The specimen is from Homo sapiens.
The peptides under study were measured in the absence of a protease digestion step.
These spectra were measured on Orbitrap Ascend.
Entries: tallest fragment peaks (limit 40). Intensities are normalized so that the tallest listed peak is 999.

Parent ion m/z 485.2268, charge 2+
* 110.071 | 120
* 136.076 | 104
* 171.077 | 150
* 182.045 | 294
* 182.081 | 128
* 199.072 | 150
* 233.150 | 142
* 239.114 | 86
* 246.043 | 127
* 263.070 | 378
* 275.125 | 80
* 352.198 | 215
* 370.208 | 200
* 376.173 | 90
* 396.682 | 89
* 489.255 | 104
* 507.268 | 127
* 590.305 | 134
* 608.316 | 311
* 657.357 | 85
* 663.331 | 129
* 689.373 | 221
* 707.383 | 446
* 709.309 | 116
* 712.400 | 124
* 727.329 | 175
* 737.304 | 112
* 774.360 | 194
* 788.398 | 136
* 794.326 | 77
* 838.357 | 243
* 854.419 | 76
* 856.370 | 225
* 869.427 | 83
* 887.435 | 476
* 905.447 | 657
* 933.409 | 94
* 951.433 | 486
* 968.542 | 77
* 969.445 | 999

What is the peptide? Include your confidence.
DM[+15.9949]VTHHTL, 99%

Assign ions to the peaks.
imm(H) at 110.071; b2-64 at 199.072; y2 at 233.150; b2 at 263.070; y3-18 at 352.198; y3 at 370.208; THH internal at 376.173; y4-18 at 489.255; y4 at 507.268; y5-18 at 590.305; y5 at 608.316; y6-18 at 689.373; y6 at 707.383; a6 at 709.309; b6 at 737.304; b7 at 838.357; y7 at 854.419; prec at 969.445

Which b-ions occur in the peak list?
b2, b6 and b7.

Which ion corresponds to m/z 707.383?
Identity of m/z 707.383: y6 - the last 6 residues (VTHHTL), charge 1+.

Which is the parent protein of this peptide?
Sodium/hydrogen exchanger 3 (SLC9A3, P48764), residues 613 to 620.